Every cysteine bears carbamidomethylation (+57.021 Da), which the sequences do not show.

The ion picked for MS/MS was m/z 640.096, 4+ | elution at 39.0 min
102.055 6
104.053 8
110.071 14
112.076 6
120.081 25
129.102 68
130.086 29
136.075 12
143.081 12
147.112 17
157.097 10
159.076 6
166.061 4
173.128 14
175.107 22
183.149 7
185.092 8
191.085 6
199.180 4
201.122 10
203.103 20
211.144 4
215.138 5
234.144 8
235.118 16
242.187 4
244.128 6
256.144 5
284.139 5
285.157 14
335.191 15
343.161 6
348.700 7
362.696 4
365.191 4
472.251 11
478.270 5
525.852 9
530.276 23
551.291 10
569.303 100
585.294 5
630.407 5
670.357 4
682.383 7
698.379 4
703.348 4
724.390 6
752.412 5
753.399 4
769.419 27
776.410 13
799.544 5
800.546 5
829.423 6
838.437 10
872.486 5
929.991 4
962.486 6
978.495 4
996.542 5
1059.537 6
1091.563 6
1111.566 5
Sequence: TTTGN(+0.98)KVFGALKGAVDGGLSIPHSTK
Reliability: 80%
Alternative assignments: other (20%)
Neutral mass: 2556.355 Da
Fragment ions: 110.07 (imm. H), 120.08 (imm. F), 129.10 (y1-H2O), 130.09 (y1-NH3), 147.11 (y1), 159.08 (int(TG)), 173.13 (int(LS-CO)), 175.11 (a2), 183.15 (int(IP-CO)), 185.09 (b2-H2O), 201.12 (int(LS)), 203.10 (b2), 211.14 (int(IP)), 235.12 (int(PH)), 242.19 (int(LK)), 244.13 (int(N(+0.98)K)), 285.16 (y5++), 335.19 (y3), 343.16 (b4-H2O), 472.25 (y4), 551.29 (y5-H2O), 569.30 (y5), 682.38 (y6), 769.42 (y7), 829.42 (b18-H2O++), 838.44 (b18++), 929.99 (b20-NH3++), 978.50 (b10), 996.54 (y10), 1091.56 (b11), 1111.57 (y11)

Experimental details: Species of origin: Homo sapiens. The study examines PRMT5, a symmetric arginine dimethyltransferase, and its interacting nuclear and mitochondrial proteins in human cells, and evaluates arginine methylation of these partners. The digestion used trypsin. Fragmentation was carried out by HCD, with Orbitrap Exploris 240 as the instrument.